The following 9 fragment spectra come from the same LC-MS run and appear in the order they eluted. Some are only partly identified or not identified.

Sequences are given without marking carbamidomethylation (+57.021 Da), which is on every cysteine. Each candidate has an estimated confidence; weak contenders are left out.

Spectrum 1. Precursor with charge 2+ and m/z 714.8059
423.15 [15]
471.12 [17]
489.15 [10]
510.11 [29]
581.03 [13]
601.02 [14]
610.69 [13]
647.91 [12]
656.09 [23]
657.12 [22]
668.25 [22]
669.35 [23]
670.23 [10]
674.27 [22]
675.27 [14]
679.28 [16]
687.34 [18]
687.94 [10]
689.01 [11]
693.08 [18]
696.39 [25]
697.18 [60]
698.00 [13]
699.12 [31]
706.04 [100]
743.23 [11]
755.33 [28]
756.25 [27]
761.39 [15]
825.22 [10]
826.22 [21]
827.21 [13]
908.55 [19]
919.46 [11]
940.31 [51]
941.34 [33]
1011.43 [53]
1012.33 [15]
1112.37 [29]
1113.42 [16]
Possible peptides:
* SSAATANASSASCSR[Deamidated] [0.30]
* anything else [0.70]
Matched peaks: y3 at 423.15; b6-H2O at 471.12; b6 at 489.15; y4 at 510.11; y5 at 581.03; y6 at 668.25; b8 at 674.27; parent-H2O 2+ at 706.04; b9-H2O at 743.23; y7 at 755.33; b9 at 761.39; y8 at 826.22; y8 iso1 at 827.21; b11 at 919.46; y9 at 940.31; y9 iso1 at 941.34; y10 at 1011.43; y10 iso1 at 1012.33; y11 at 1112.37; y11 iso1 at 1113.42

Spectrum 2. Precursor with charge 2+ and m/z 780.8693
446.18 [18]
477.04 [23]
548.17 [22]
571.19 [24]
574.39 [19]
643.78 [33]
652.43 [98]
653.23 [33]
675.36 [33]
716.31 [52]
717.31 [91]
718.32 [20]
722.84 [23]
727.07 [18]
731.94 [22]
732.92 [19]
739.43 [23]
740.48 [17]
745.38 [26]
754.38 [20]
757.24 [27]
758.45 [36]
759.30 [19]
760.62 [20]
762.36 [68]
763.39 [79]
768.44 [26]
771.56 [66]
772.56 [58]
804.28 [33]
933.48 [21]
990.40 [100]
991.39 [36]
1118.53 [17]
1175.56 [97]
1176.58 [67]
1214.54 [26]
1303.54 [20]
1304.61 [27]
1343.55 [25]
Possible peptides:
* AWQGQGEETQVEAK [0.99]
Modified residues: none
Share of listed intensity explained: 50%
Matched peaks: y4 at 446.18; b5 at 571.19; y5 at 574.39; y12 2+ at 652.43; y6 at 675.36; y13 2+ at 745.38; b7 at 757.24; parent-H2O 2+ at 771.56; y7 at 804.28; y8 at 933.48; y9 at 990.40; y9 iso1 at 991.39; y10 at 1118.53; y11 at 1175.56; y11 iso1 at 1176.58; b11 at 1214.54; y12 at 1303.54; b12 at 1343.55

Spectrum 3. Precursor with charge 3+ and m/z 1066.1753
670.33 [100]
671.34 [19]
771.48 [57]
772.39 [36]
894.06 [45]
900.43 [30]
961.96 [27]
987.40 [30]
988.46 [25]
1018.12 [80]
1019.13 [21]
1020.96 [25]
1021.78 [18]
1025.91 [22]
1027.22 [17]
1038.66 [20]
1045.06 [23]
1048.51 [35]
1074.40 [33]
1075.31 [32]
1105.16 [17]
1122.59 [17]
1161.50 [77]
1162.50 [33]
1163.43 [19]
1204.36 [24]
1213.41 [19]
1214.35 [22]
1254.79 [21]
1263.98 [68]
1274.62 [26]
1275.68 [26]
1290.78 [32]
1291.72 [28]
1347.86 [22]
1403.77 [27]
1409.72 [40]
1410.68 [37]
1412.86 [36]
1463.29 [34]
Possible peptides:
* VSWENPSPEKPSAPESAQLSSSETPEATPR selected as M+1 [0.45]
* VSWEN[Deamidated]PSPEKPSAPESAQLSSSETPEATPR [0.35]
* VSWENPSPEKPSAPESAQ[Deamidated]LSSSETPEATPR [0.05]
* anything else [0.15]
Matched peaks, assuming the first: y6 at 670.33; y6 iso1 at 671.34; y7 at 771.48; y7 iso1 at 772.39; y17 2+ at 894.06; y8 at 900.43; y9 at 987.40; b19 2+ at 1018.12; y10 at 1074.40; b21 2+ at 1105.16; y11 at 1161.50; y11 iso1 at 1162.50; b23 2+ at 1213.41; b24-H2O 2+ at 1254.79; b24 2+ at 1263.98; y12 at 1274.62; y12 iso1 at 1275.68; y25 2+ at 1290.78; y26 2+ at 1347.86; b13 at 1409.72; b13 iso1 at 1410.68

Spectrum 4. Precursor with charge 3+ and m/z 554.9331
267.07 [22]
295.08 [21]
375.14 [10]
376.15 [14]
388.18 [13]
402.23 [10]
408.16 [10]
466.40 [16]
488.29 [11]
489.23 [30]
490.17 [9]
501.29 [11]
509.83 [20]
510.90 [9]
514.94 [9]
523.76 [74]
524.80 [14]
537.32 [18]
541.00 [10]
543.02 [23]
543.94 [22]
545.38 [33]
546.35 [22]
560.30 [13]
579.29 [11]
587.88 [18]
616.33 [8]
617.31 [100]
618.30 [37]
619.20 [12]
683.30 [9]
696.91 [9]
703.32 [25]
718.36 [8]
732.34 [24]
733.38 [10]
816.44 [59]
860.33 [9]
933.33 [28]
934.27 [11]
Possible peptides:
* ICDQWDN[Deamidated]LGALTQK [0.70]
* ICDQ[Deamidated]WDNLGALTQK [0.15]
* anything else [0.15]
Matched peaks, assuming the first: y3 at 376.15; y4 at 489.23; y4 iso1 at 490.17; b8 2+ at 523.76; y5 at 560.30; b10 2+ at 587.88; y6 at 617.31; y6 iso1 at 618.30; b5 at 703.32; b7 at 933.33; b7 iso1 at 934.27

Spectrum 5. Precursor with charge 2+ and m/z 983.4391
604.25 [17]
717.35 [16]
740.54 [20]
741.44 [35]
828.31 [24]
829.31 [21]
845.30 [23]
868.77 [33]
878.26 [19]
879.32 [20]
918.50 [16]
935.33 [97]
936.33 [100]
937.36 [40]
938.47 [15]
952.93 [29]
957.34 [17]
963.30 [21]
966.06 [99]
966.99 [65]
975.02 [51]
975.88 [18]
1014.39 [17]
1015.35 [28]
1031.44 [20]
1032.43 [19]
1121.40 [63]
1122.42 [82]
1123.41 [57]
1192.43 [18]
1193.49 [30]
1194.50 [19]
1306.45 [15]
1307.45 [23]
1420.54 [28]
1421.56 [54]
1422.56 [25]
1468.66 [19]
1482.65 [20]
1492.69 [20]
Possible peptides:
* MVSDINNAWGCLEQ[Deamidated]AEK [0.65]
* anything else [0.35]
Matched peaks: b8-NH3 at 828.31; b8 at 845.30; y15 2+ at 868.77; y7 at 878.26; y8 at 935.33; b9-NH3 at 1014.39; b9 at 1031.44; y9 at 1121.40; y10 at 1192.43; y11 at 1306.45; y12 at 1420.54

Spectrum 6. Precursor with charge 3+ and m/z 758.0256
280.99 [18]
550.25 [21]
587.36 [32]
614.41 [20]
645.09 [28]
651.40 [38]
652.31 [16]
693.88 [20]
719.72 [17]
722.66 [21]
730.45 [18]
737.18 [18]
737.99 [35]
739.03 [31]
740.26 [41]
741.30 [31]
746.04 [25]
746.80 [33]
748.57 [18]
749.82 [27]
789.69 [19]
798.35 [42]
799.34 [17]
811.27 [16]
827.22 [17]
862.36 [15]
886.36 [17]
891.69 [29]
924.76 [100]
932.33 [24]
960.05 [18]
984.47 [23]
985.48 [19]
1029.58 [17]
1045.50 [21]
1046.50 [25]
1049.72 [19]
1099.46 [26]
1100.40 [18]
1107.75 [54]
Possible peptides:
* CSVIR[Deamidated]DSLLQDGEFTM[Oxidation]DLR [0.35]
* anything else [0.65]
Matched peaks: y4 at 550.25; b10 2+ at 587.36; y10 2+ at 614.41; b11 2+ at 645.09; y5 at 651.40; y5 iso1 at 652.31; b13 2+ at 737.99; y6 at 798.35; y6 iso1 at 799.34; b14 2+ at 811.27; b15 2+ at 862.36; b8 at 932.33; y8 at 984.47; b9 at 1045.50; b18 2+ at 1049.72; y9 at 1099.46; y9 iso1 at 1100.40

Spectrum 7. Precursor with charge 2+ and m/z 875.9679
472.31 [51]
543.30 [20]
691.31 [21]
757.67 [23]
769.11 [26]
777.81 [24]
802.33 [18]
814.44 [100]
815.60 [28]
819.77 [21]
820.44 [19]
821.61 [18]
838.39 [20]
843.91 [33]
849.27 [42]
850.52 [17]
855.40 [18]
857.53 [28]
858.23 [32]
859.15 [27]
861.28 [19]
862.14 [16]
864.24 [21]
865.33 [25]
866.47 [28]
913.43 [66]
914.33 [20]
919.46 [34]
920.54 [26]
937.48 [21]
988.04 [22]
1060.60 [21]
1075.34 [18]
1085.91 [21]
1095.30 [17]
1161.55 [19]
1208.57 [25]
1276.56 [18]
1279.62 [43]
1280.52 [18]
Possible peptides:
* TILFDTFVN[Deamidated]GVAPVEK [0.95]
Modified residues: deamidation on N9
Share of listed intensity explained: 53%
Matched peaks: y4 at 472.31; y5 at 543.30; b6 at 691.31; y14 2+ at 769.11; y8 at 814.44; y8 iso1 at 815.60; b7-H2O at 820.44; b7 at 838.39; y9 at 913.43; y9 iso1 at 914.33; b8-H2O at 919.46; b8 at 937.48; y10 at 1060.60; y11 at 1161.55; b11 at 1208.57; y12 at 1276.56; b12 at 1279.62; b12 iso1 at 1280.52

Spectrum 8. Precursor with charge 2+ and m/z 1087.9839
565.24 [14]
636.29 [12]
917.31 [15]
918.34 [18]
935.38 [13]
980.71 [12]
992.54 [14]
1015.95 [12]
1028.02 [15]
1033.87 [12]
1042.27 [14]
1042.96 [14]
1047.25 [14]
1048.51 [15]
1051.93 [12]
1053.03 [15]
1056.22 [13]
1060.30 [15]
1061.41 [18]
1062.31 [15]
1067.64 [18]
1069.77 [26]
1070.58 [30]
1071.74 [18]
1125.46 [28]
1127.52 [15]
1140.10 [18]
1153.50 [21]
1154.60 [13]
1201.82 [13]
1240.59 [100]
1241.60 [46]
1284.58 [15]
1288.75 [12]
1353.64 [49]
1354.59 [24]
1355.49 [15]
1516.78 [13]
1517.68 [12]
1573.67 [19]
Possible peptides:
* VDTDGNGYISCN[Deamidated]ELNDLFK [0.65]
* VDTDGNGYISCNELN[Deamidated]DLFK [0.20]
* anything else [0.15]
Matched peaks, assuming the first: y5 at 636.29; b9-H2O at 917.31; b9-NH3 at 918.34; b9 at 935.38; y9 at 1153.50; y9 iso1 at 1154.60; y10 at 1240.59; y10 iso1 at 1241.60; y11 at 1353.64; y11 iso1 at 1354.59; y12 at 1516.78; y12 iso1 at 1517.68; y13 at 1573.67

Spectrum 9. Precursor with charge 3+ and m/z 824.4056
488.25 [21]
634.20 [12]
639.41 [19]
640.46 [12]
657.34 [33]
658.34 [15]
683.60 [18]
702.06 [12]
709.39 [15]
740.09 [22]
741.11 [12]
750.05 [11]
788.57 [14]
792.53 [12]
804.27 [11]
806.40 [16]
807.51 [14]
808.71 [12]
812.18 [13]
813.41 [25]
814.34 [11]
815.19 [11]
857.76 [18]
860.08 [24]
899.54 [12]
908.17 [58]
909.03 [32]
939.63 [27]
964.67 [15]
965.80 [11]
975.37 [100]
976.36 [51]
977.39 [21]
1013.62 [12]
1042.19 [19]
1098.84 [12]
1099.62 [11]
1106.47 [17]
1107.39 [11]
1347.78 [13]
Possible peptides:
* ESLDVIPVAQLLSMPSDQDNN[Deamidated]GK [0.45]
* ESLDVIPVAQLLSMPSDQDN[Deamidated]NGK [0.10]
* ESLDVIPVAQLLSMPSDQ[Deamidated]DNNGK [0.05]
* anything else [0.40]
Matched peaks, assuming the first: y9 2+ at 488.25; b6-H2O at 639.41; b6 at 657.34; b6 iso1 at 658.34; b13 2+ at 683.60; b14-H2O 2+ at 740.09; b15-H2O 2+ at 788.57; y17 2+ at 908.17; y18 2+ at 964.67; y9 at 975.37; y9 iso1 at 976.36; y10 at 1106.47; y10 iso1 at 1107.39; b13-H2O at 1347.78

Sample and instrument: Species of origin: Mus musculus. The proteins underwent trypsin digestion. Fragmentation: CID; instrument: Orbitrap Fusion Lumos. MS2 resolution: low (0.5 m/z tolerance).